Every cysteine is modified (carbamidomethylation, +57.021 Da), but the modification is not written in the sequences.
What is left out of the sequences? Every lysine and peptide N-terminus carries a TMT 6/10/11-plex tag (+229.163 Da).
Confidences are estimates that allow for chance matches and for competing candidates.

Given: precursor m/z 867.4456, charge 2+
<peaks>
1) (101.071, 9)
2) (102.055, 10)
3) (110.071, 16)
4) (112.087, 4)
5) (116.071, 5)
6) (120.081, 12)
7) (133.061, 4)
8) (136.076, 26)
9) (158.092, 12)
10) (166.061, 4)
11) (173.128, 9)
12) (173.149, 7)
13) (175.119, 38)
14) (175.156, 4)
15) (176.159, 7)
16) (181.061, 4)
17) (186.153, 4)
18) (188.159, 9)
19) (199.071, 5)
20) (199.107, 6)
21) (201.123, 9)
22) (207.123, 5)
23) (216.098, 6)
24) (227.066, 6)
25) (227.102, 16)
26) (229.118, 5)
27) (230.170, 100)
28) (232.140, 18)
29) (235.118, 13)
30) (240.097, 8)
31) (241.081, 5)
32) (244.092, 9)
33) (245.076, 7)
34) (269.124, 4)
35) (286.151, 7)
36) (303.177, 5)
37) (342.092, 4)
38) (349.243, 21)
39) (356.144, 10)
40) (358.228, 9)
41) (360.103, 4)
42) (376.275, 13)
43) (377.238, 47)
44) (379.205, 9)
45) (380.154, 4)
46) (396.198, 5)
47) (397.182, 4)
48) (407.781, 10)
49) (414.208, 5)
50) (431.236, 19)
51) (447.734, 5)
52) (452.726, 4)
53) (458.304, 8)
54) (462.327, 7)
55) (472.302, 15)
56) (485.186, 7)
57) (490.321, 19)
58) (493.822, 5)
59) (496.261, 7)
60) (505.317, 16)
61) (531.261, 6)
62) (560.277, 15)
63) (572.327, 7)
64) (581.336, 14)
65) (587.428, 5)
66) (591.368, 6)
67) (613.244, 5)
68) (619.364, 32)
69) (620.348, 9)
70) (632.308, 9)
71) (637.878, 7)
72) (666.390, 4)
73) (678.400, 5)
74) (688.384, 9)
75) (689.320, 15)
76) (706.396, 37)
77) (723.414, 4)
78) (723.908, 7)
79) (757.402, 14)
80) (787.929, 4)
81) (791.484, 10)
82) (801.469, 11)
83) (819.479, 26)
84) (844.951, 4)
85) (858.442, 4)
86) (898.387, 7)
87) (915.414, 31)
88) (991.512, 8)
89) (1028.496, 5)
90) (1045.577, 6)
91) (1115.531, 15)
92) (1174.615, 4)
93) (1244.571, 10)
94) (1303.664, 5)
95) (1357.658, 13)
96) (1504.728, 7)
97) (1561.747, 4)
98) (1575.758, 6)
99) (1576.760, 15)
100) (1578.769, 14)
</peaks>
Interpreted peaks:
y1	175.119
y2	303.177
y3	431.236
y4	560.277
y5	689.320
y7	915.414
y8	1028.496
y9	1115.531
y10	1244.571
y11	1357.658
b1	377.238
b2	490.321
b3	619.364
b4	706.396
b5	819.479
b7	1045.577
b8	1174.615
b9	1303.664
y1-NH3	158.092
y2-NH3	286.151
y3-NH3	414.208
y7-NH3	898.387
b4-H2O	688.384
b5-H2O	801.469
a1	349.243
a2	462.327
a3	591.368
a4	678.400
a5	791.484
p-H2O(2+)	858.442
internal SL-CO	173.128
internal PE-CO	199.107
internal SL	201.123
internal PE	227.102
internal PEE	356.144
internal PEEE	485.186
internal PEEEQ	613.244
imm. Q	101.071
imm. E	102.055
imm. R-NH3	112.087
imm. F	120.081
cleaved tag	230.170
Candidate peptides:
1. FLESLPEEEQQR [0.99]
Molecular formula: C73[13C]4H121N18[15N]O26; Precursor error: -3.9 ppm; Explained intensity: 59%; Bonds covered: 10 of 11; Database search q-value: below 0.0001; Protein: Nucleolar transcription factor 1 (Ubtf, P25976); Residues: 361-372; Taxon: Mus musculus; Observed mass: 1732.877 Da; Residues the ladder does not order: P6-E7

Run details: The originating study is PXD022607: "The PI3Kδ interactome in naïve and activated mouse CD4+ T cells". Species of origin: Mus musculus. Streptavidin pull-down of p110δ-AviTag or control from lysates; in-gel trypsin digestion; TMT10plex labelling; high-pH reversed-phase fractionation; nLC-MS/MS on Q Exactive Plus with HCD. Experimental condition: material: CD4+ T cell blasts; extract: streptavidin affinity purification; mixed: p110δ-AviTag vs control pull-down, unstimulated vs TCR-stimulated. The digest was prepared with trypsin. Fragmentation: HCD; instrument: Q Exactive Plus.